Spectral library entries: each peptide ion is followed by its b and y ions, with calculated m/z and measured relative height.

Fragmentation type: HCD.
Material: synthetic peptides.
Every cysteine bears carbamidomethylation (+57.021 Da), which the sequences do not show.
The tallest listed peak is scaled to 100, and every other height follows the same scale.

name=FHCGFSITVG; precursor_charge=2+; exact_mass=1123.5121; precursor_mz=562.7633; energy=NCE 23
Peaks
175.1077,56.1% "y2"
276.1554,27.4% "y3"
285.1346,3.0% "b2"
368.6472,1.4% "b6^2"
389.2395,1.5% "y4"
425.1892,8.8% "b7^2"
445.1653,1.9% "b3"
475.7131,58.8% "b8^2"
525.2473,21.0% "b9^2"
649.2551,12.9% "b5"
736.2872,11.2% "b6"
849.3712,43.8% "b7"
950.4189,100.0% "b8"

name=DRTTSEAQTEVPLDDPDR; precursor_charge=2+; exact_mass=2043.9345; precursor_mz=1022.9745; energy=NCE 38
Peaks
175.1190,36.4% "y1"
272.1353,1.5% "b2"
290.1459,1.2% "y2"
387.1987,100.0% "y3"
502.2256,15.5% "y4"
690.3053,5.7% "b6"
827.3893,9.9% "y7"
889.4010,1.3% "b8"
926.4578,3.9% "y8"
965.4611,5.8% "y17^2"
1119.4912,7.7% "b10"
1156.5481,1.2% "y10"
1218.5597,4.2% "b11"
1428.6965,2.6% "b13"
1543.7235,8.9% "b14"
1658.7504,9.9% "b15"

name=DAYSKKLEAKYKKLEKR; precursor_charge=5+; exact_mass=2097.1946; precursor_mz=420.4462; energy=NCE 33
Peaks
175.1190,100.0% "y1"
187.0713,34.9% "b2"
273.1739,17.0% "y4^2"
303.2139,81.3% "y2"
322.2028,11.7% "y7^3"
337.2214,28.9% "y5^2"
364.9011,4.9% "y8^3"
388.5801,62.2% "y9^3"
401.2689,30.1% "y6^2"
432.2565,58.1% "y3"
469.2890,23.8% "y11^3"
482.8005,78.0% "y7^2"
511.9874,41.4% "y12^3"
545.3406,95.0% "y4"
546.8480,26.7% "y8^2"
554.6857,37.6% "y13^3"
556.3224,7.8% "b14^3"
582.3666,51.8% "y9^2"
583.6964,98.4% "y14^3"
638.0508,21.2% "y15^3"
646.8879,46.4% "y10^2"
673.4355,72.8% "y5"
703.4299,61.3% "y11^2"
767.4774,65.1% "y12^2"
801.5305,18.1% "y6"
964.5938,17.2% "y7"

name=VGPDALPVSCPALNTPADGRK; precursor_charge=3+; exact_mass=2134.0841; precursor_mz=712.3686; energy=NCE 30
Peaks
147.1128,5.0% "y1"
157.0972,3.6% "b2"
254.1499,1.7% "b3"
303.2139,0.6% "y2"
322.1797,12.3% "y6^2"
360.2354,21.6% "y3"
369.1768,5.2% "b4"
372.7036,3.7% "y7^2"
429.7250,1.6% "y8^2"
440.2140,12.3% "b5"
475.2623,3.0% "y4"
486.2671,1.0% "y9^2"
521.7856,0.7% "y10^2"
546.2994,2.8% "y5"
553.2980,22.3% "b6"
570.3120,11.9% "y11^2"
643.3522,36.7% "y6"
650.3273,7.7% "y12^2"
693.8433,11.5% "y13^2"
744.3999,10.9% "y7"
749.4192,3.1% "b8"
791.9039,100.0% "y15^2"
836.4512,0.9% "b9"
848.4460,25.1% "y16^2"
858.4428,19.2% "y8"
883.9645,5.9% "y17^2"
941.4780,4.5% "y18^2"
971.5269,6.5% "y9"
990.0044,1.1% "y19^2"
996.4819,2.9% "b10"
1018.5151,1.5% "y20^2"
1042.5640,2.0% "y10"
1139.6167,15.1% "y11"
1164.5718,2.3% "b12"
1299.6473,1.5% "y12"
1386.6794,3.5% "y13"
1582.8007,1.4% "y15"

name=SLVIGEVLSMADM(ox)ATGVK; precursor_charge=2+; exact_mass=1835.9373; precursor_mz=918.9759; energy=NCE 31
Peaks
147.1128,15.3% "y1"
201.1234,87.8% "b2"
300.1918,100.0% "b3"
303.2027,16.8% "y3"
404.2504,15.3% "y4"
413.2758,15.4% "b4"
470.2973,11.3% "b5"
475.2875,17.0% "y5"
599.3399,23.5% "b6"
622.3229,13.0% "y6"
698.4083,21.9% "b7"
737.3498,18.8% "y7"
808.3869,31.9% "y8"
898.5244,4.9% "b9"
939.4274,26.3% "y9"
1026.4595,68.3% "y10"
1139.5435,56.8% "y11"
1238.6119,20.7% "y12"
1367.6545,3.7% "y13"
1424.6760,35.7% "y14"
1537.7600,4.1% "y15"

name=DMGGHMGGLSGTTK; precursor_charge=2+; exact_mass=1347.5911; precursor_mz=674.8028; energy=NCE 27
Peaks
147.1128,14.0% "y1"
248.1605,17.1% "y2"
406.2296,11.8% "y4"
493.2617,11.4% "y5"
494.7477,46.9% "y10^2"
498.1765,50.1% "b5"
523.2584,32.3% "y11^2"
551.7691,88.2% "y12^2"
617.2894,100.0% "y13^2"
629.2170,38.6% "b6"
663.3672,15.9% "y7"
686.2385,12.2% "b7"
720.3887,82.7% "y8"
743.2599,8.7% "b8"
851.4291,69.4% "y9"
856.3440,13.5% "b9"
943.3760,8.7% "b10"
988.4880,14.4% "y10"
1000.3975,6.3% "b11"
1045.5095,7.7% "y11"
1101.4452,10.0% "b12"
1102.5310,22.1% "y12"
1202.4929,6.3% "b13"

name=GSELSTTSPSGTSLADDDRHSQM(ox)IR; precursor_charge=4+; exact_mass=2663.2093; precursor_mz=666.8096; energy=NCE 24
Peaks
145.0608,9.2% "b2"
274.1034,44.9% "b3"
387.1874,21.8% "b4"
391.8525,0.7% "y9^3"
430.1948,1.1% "y10^3"
472.2482,4.2% "y7^2"
474.2195,11.3% "b5"
491.5685,1.4% "y12^3"
520.5792,3.8% "y13^3"
529.7617,4.0% "y8^2"
554.2618,1.4% "y14^3"
573.2689,2.9% "y15^3"
575.2672,2.7% "b6"
587.2751,3.2% "y9^2"
602.2796,2.1% "y16^3"
634.6305,100.0% "y17^3"
644.7886,8.0% "y10^2"
663.6412,60.0% "y18^3"
676.3148,1.8% "b7"
680.3071,18.5% "y11^2"
697.3237,17.6% "y19^3"
701.3138,1.1% "b21^3"
731.0063,19.2% "y20^3"
736.8492,8.6% "y12^2"
760.0170,28.8% "y21^3"
763.3469,1.1% "b8"
780.3652,14.7% "y13^2"
797.7117,8.3% "y22^3"
830.8890,4.8% "y14^2"
859.3997,9.9% "y15^2"
860.3996,4.1% "b9"
902.9158,10.9% "y16^2"
951.4421,69.8% "y17^2"
994.9581,18.8% "y18^2"
1045.4821,8.8% "y19^2"
1096.0059,1.6% "y20^2"

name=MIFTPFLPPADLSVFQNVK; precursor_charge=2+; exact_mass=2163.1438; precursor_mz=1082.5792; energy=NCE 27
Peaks
245.1318,10.4% "b2"
493.2479,12.0% "b4"
657.8563,26.0% "y12^2"
737.3691,11.8% "b6"
836.4589,7.4% "y15^2"
850.4532,11.9% "b7"
1217.6525,7.1% "y11"
1314.7052,100.0% "y12"
1671.9105,23.9% "y15"

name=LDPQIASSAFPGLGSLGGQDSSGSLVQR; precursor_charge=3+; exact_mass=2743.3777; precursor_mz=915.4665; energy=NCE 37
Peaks
175.1190,25.7% "y1"
303.1775,30.3% "y2"
402.2459,18.1% "y3"
454.2296,18.8% "b4"
515.3300,8.6% "y4"
567.3137,13.9% "b5"
602.3621,11.2% "y5"
638.3508,13.6% "b6"
659.3835,32.0% "y6"
725.3828,7.3% "b7"
746.4155,28.0% "y7"
812.4149,2.8% "b8"
833.4476,77.4% "y8"
857.9396,15.8% "y18^2"
883.4520,17.3% "b9"
948.4745,49.0% "y9"
1030.5204,12.0% "b10"
1076.5331,12.1% "y10"
1133.5546,38.1% "y11"
1190.5760,100.0% "y12"
1303.6600,13.4% "y13"
1390.6921,8.6% "y14"
1447.7135,19.3% "y15"
1617.8191,2.8% "y17"

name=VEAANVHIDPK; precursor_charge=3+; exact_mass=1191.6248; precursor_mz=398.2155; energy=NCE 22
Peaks
147.1128,4.9% "y1"
229.1183,30.5% "b2"
244.1656,100.0% "y2"
300.1554,3.3% "b3"
359.1925,1.1% "y3"
361.1850,1.1% "b7^2"
371.1925,0.6% "b4"
411.7271,1.0% "y7^2"
417.7271,0.1% "b8^2"
447.2456,1.9% "y8^2"
472.2766,1.0% "y4"
475.2405,10.5% "b9^2"
482.7642,12.9% "y9^2"
485.2354,0.7% "b5"
547.2855,7.9% "y10^2"
584.3038,0.2% "b6"
609.3355,2.5% "y5"
708.4039,0.9% "y6"
721.3628,55.7% "b7"
822.4468,1.1% "y7"
893.4839,0.6% "y8"
949.4738,0.1% "b9"

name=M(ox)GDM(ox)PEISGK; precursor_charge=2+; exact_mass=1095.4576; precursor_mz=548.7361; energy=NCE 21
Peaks
147.1128,7.6% "y1"
204.1343,27.9% "y2"
205.0641,21.7% "b2"
291.1663,82.5% "y3"
320.0911,27.8% "b3"
404.2504,25.0% "y4"
446.7077,10.4% "y8^2"
467.1265,55.5% "b4"
630.3457,100.0% "y6"
693.2219,12.2% "b6"
777.3811,32.3% "y7"
806.3059,43.6% "b7"
892.4081,17.6% "y8"
893.3380,14.6% "b8"
949.4295,22.6% "y9"
950.3594,6.9% "b9"

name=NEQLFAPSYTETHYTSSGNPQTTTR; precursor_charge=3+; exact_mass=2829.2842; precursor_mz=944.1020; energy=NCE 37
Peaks
175.1190,12.7% "y1"
244.0928,45.2% "b2"
276.1666,6.1% "y2"
372.1514,100.0% "b3"
377.2143,6.4% "y3"
478.2620,13.0% "y4"
485.2354,23.2% "b4"
606.3206,4.0% "y5"
703.3734,49.2% "y6"
725.3395,9.2% "y13^2"
775.8633,2.9% "y14^2"
800.3937,4.9% "b7"
817.4163,7.6% "y7"
840.3846,2.7% "y15^2"
841.3783,1.7% "b14^2"
874.4377,15.8% "y8"
890.9084,3.9% "y16^2"
891.9021,1.1% "b15^2"
935.4182,1.3% "b16^2"
961.4697,20.0% "y9"
972.4401,5.1% "y17^2"
1007.4449,4.3% "b18^2"
1015.9561,3.8% "y18^2"
1048.5018,35.8% "y10"
1050.4891,4.9% "b9"
1064.4663,24.8% "b19^2"
1064.4825,24.8% "y19^2"
1100.0011,8.2% "y20^2"
1149.5494,66.3% "y11"
1151.5367,7.8% "b10"
1173.5353,4.9% "y21^2"
1230.0773,1.8% "y22^2"
1312.6128,60.2% "y12"
1449.6718,29.5% "y13"
1550.7194,16.2% "y14"
1679.7620,6.3% "y15"
1681.7493,2.2% "b14"
1780.8097,6.7% "y16"
1782.7970,1.4% "b15"
1943.8729,1.2% "y17"

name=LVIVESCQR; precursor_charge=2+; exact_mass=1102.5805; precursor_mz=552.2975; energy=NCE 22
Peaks
175.1190,2.1% "y1"
213.1598,100.0% "b2"
303.1775,2.3% "y2"
326.2438,41.1% "b3"
340.1451,0.7% "y5^2"
389.6793,2.5% "y6^2"
425.3122,13.6% "b4"
446.2213,59.2% "y7^2"
463.2082,6.5% "y3"
495.7555,4.4% "y8^2"
550.2402,27.2% "y4"
554.3548,6.2% "b5"
641.3868,1.6% "b6"
679.2828,59.5% "y5"
778.3512,60.2% "y6"
801.4175,0.5% "b7"
891.4353,74.5% "y7"
929.4761,0.6% "b8"
990.5037,2.7% "y8"

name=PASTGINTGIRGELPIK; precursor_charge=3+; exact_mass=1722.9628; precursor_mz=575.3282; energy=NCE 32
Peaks
147.1128,61.7% "y1"
169.0972,60.0% "b2"
256.1292,23.5% "b3"
260.1969,8.8% "y2"
357.2496,37.8% "y3"
470.3337,17.7% "y4"
599.3511,7.3% "y11^2"
627.8255,18.7% "b13^2"
684.4039,46.1% "y13^2"
732.8939,7.3% "b15^2"
734.9277,26.8% "y14^2"
778.4437,100.0% "y15^2"
813.9623,80.8% "y16^2"
1197.6949,6.3% "y11"